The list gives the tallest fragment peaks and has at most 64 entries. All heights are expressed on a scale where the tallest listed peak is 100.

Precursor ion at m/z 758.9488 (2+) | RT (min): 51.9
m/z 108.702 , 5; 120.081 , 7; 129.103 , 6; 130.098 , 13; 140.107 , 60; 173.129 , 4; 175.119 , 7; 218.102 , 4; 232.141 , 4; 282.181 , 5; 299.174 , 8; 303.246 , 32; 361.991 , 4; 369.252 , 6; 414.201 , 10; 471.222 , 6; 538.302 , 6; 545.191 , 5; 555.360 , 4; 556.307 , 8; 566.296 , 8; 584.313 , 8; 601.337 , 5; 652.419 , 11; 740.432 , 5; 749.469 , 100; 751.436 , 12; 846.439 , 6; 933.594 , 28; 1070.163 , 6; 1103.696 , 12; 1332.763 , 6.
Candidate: K[Propionyl]GGDGIK[Propionyl]PPPIIGR
Confidence: 70%
Competing matches: [Propionyl]-KGGDGIK[Propionyl]PPPIIGR 20%
Localization is not certain.
Assignments (top candidate): 175.12 [y1+]; 232.14 [y2+]; 282.18 [internal K[Propionyl]P]; 299.17 [b3+]; 414.20 [b4+]; 471.22 [b5+]; 555.36 [y5+]; 556.31 [a6+]; 566.30 [b6-H2O+]; 584.31 [b6+]; 652.42 [y6+]; 749.47 [y7+]; 933.59 [y8+]; 1103.70 [y10+]; 1332.76 [y13+]

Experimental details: Species of origin: Homo sapiens. Sample conditions: run type: blank. Peptides were produced with trypsin as the protease. MS/MS on Q Exactive HF, fragmentation by HCD.